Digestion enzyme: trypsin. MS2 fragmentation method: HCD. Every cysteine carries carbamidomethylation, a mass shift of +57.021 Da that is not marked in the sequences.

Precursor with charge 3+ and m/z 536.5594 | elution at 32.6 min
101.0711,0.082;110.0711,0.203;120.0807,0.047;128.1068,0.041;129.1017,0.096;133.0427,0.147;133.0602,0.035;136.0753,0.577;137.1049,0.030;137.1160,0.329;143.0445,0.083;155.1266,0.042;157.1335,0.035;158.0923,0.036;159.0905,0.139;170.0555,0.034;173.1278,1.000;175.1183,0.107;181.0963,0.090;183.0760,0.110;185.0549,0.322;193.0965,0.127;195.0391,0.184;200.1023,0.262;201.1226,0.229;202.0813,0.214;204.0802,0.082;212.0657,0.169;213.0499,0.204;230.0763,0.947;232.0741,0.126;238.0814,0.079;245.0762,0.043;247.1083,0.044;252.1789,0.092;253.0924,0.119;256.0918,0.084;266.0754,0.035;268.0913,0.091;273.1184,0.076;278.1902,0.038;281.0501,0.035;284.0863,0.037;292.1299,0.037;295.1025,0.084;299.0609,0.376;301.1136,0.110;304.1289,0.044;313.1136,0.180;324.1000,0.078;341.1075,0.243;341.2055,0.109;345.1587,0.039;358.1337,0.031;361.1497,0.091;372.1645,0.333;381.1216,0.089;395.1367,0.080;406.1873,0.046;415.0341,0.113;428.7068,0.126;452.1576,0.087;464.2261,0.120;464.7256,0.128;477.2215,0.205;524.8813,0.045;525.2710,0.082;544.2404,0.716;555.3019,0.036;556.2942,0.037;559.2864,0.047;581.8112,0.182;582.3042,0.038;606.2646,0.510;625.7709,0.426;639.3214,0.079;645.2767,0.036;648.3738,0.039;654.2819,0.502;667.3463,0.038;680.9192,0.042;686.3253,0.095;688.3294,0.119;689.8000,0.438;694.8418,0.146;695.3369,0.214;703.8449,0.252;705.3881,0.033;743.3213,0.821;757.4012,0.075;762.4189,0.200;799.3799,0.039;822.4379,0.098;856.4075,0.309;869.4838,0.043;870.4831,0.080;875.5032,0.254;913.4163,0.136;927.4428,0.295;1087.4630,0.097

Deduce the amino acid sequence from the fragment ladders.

In neutral form, the 3+ precursor at m/z 536.5594 has a mass of 1606.656 Da.

y ions read from the C-terminal end; the starting point is water plus a proton (19.018):
y1 175.1183: +156.1005 = R
y3 406.1873: +231.0690 = tentatively A + C(+57.02), order unknown
y4 477.2215: +71.0342 = A
y5 606.2646: +129.0431 = E
y6 743.3213: +137.0567 = H
y7 856.4075: +113.0862 = L/I
y8 927.4428: +71.0353 = A
y9 1087.4630: +160.0202 = C(+57.02)
Last y ion to MH+: 520.20 = a gap, not read here

b ions: N-terminus first, starting mass one proton (1.007):
b2 230.0763: +229.0690 = tentatively D + N, order unknown
b3 301.1136: +71.0373 = A
b4 358.1337: +57.0201 = G

Between the cleavages of b 358.1337 and y 1087.4630, by the precursor mass: 163.07 = Y

What the steps support is <gap 229.0690>AGYCALHEA<gap 231.0690>R; they leave the rest open. L = Leu or Ile.

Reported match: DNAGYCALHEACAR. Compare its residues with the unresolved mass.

- DN: calculated 229.070, observed 229.0690
- C(cam)A: calculated 231.068, observed 231.0690
The peptide's calculated mass is 1606.662 Da.

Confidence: 0.99
Interpreted peaks:
- 230.0763: b2
- 743.3213: y6
- 544.2404: y9++
- 136.0753: immonium Y
- 606.2646: y5
- 654.2819: y11++
- 689.8000: y12++
- 625.7709: y10++
- 372.1645: y6++
- 856.4075: y7
- 927.4428: y8
- 341.1075: b4-NH3
- 202.0813: a2
- 477.2215: y4
- 213.0499: b2-NH3
- 110.0711: immonium H
- 212.0657: b2-H2O
- 133.0427: immonium C(cam)
- 464.7256: y8++ iso1
- 232.0741: internal-CA
- 428.7068: y7++
- 464.2261: y8++
- 301.1136: b3
- 175.1183: y1
- 1087.4630: y9
- 381.1216: internal-GYC
- 452.1576: internal-AGYC
- 204.0802: internal-CA-CO
- 395.1367: internal-YCA
- 324.1000: internal-YC
- 273.1184: a3
- 406.1873: y3
- 345.1587: internal-CAL
- 284.0863: b3-NH3
- 292.1299: internal-AGY
- 158.0923: y1-NH3
- 645.2767: y11-H2O++
- 358.1337: b4